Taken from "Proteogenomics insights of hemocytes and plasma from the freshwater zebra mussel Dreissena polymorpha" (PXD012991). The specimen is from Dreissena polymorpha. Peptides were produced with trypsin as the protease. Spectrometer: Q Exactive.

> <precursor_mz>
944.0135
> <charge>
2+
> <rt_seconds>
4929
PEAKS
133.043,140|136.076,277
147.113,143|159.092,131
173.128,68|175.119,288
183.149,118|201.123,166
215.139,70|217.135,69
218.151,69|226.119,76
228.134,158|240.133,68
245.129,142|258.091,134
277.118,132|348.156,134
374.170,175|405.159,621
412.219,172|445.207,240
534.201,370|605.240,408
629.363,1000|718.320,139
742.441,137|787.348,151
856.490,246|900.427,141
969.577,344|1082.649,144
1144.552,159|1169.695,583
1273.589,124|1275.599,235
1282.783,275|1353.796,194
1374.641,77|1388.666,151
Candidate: C[+57.0215]PFEAISIINLPSNLAK
Reliability: very likely, 90%
Mods: carbamidomethylation on C1
Calculated monoisotopic mass: 1885.9972 Da
Precursor error: +8.1 ppm
Matched intensity: 78%
Protein: ATP-binding cassette sub-family E member 1 (DPMN_111831, A0A9D4KFP3)
Organism: Dreissena polymorpha
Measured neutral mass: 1886.012 Da
Peak identities: {"133.04": "a1", "147.11": "y1", "201.12": "y2-NH3", "217.14": "PF-CO internal", "218.15": "y2", "228.13": "IN internal", "245.13": "PF internal", "258.09": "b2", "277.12": "FE internal", "348.16": "FEA internal", "374.17": "PFE internal", "405.16": "b3", "412.22": "NLPS internal", "445.21": "PFEA internal", "534.20": "b4", "605.24": "b5", "629.36": "y6", "718.32": "b6", "742.44": "y7", "787.35": "b7-H2O", "856.49": "y8", "900.43": "b8-H2O", "969.58": "y9", "1082.65": "y10", "1169.70": "y11", "1282.78": "y12", "1353.80": "y13"}